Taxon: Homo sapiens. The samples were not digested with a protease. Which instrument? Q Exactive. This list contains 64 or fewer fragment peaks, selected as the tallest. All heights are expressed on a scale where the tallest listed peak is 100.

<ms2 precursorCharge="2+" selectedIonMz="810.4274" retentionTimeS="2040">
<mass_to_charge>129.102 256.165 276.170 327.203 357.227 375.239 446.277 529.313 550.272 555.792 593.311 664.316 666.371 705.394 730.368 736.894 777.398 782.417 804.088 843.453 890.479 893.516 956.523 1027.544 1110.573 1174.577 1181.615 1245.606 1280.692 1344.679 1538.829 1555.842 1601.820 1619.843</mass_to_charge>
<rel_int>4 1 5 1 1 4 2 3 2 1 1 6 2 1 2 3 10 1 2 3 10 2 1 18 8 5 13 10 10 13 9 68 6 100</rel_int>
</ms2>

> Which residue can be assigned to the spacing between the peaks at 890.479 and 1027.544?
gap=137.065; residue=histidine (H); residue mass=137.059

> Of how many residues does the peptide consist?
14 residues long.

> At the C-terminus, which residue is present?
G, that is, glycine.

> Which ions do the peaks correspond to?
y5+	550.27
y6+ +N	664.32
y7+ +L	777.40
y8+ +I	890.48
y9+ +H	1027.54
y10+ +M(ox)	1174.58
y11+ +A	1245.61
y12+ +V	1344.68
y13++ +K	736.89
b2+ +FK	276.17
b3+ +V	375.24
b4+ +A	446.28
b5+ +M(ox)	593.31
b6+ +H	730.37
b7+ +I	843.45
y10-CH4SO+	1110.57
y11-CH4SO+	1181.62
y12-CH4SO+	1280.69
b3-H2O+	357.23
b5-CH4SO+	529.31
b6-CH4SO+	666.37
parent+	1619.84

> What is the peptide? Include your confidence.
* FKVAM(ox)HILNNGRFG: 99%

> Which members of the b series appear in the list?
b2, b3, b4, b5, b6 and b7.

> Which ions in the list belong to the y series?
y5, y6, y7, y8, y9, y10, y11, y12 and y13.

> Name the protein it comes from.
Very long-chain specific acyl-CoA dehydrogenase, mitochondrial (ACADVL, P49748), residues 330 to 343.

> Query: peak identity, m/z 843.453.
That peak, m/z 843.453, is b7+: the first 7 residues (FKVAMHI), charge 1+.